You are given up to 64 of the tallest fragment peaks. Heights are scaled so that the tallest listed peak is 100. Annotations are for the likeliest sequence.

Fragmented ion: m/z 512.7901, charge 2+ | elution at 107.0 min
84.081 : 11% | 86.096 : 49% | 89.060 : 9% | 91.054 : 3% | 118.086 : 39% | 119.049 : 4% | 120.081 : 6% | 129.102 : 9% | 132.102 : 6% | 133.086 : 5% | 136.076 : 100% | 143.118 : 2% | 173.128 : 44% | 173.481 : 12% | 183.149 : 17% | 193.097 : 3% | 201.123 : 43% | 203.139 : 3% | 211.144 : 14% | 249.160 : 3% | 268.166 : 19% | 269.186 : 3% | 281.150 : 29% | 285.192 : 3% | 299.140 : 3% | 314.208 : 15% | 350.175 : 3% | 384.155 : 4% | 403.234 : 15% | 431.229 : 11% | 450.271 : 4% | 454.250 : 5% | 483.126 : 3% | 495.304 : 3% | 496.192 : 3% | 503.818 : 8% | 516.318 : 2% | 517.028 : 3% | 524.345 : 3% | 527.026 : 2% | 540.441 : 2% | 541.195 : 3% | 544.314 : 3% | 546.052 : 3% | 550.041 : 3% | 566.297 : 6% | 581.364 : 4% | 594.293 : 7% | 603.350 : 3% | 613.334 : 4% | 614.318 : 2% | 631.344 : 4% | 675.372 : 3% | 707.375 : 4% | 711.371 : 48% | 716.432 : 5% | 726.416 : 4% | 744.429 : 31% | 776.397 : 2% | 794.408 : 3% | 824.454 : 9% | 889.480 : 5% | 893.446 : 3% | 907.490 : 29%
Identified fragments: 86.096 [Imm-L/I], 118.086 [y1], 136.076 [Imm-Y], 173.128 [a2], 183.149 [int LP-CO], 201.123 [b2], 211.144 [int LP], 268.166 [int PLG], 281.150 [y2], 314.208 [b3], 384.155 [int GYY], 431.229 [int PLGY], 524.345 [b5], 581.364 [b6], 594.293 [int PLGYY], 614.318 [y5], 711.371 [y6], 716.432 [a7], 726.416 [b7-H2O], 744.429 [b7], 824.454 [y7], 889.480 [b8-H2O], 907.490 [b8]
Assignment: SLLPLGYYV
Match probability: 0.99
Formula: C51H77N9O13
Calculated mass: 1023.5641 Da
Intensity explained: 74%
Bonds covered: 7 of 8
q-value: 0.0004
Source protein: E3 ubiquitin-protein ligase TM129 (TMEM129, A0AVI4)
Location: 64-72
Taxon: Homo sapiens
Order not fixed by the main ion series: S1-L2

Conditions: The sample was prepared from Homo sapiens. Sample conditions: run type: fraction series; strain: SK-N-MC expressing HLA-A*02:01; material: cells; health: Ewing sarcoma; treatment: interferon gamma; dose: 100 IU/mL; time: 24 h; extract: HLA class I peptides (bb7.2 immunoprecipitation); fraction: 7. Data were acquired on peptides that had not been treated with a protease. Instrument: Orbitrap Fusion, HCD.